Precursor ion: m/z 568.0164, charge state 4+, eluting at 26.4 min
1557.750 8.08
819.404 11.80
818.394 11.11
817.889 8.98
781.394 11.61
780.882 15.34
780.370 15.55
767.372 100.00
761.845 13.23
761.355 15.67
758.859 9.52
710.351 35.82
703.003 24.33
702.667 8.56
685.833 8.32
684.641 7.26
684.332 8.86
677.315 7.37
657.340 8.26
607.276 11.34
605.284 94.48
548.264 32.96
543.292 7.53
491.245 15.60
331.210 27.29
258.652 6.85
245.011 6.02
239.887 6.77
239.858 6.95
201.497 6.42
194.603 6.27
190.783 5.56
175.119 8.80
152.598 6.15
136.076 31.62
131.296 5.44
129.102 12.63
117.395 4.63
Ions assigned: 136.076 [immonium Y], 175.119 [y1], 331.210 [y3], 491.245 [y4], 548.264 [y5], 605.284 [y6], 702.667 [y20(3+)], 710.351 [b13(2+)], 758.859 [b14-NH3(2+)], 761.355 [y14(2+)], 767.372 [b14(2+)], 817.889 [y15(2+)], 818.394 [y15(2+) isotope], 819.404 [b8]
Candidate: YGGNDKIAVRTEDNMGGC[Carbamidomethyl]GVR (near certain, 99%)
Elemental formula: C91H149N31O33S2; Calculated mass: 2268.0375 Da; Precursor mass error: -0.5 ppm; Cleavages seen: 11 of 20; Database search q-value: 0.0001; Observed mass: 2268.036 Da

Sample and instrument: Sample organism: Homo sapiens. Experimental condition: strain: HAP1; material: cells; genotype: ADO knockout, transfected with JUNB-FLAG plasmid; health: chronic myelogenous leukemia derived cell line; treatment: non-targeting control siRNA; dose: 25 nM siRNA; medium: IMDM; extract: JUNB-FLAG immunoprecipitation (Flag-Trap), Arg-C digest. Data were collected with HCD fragmentation on Orbitrap Eclipse.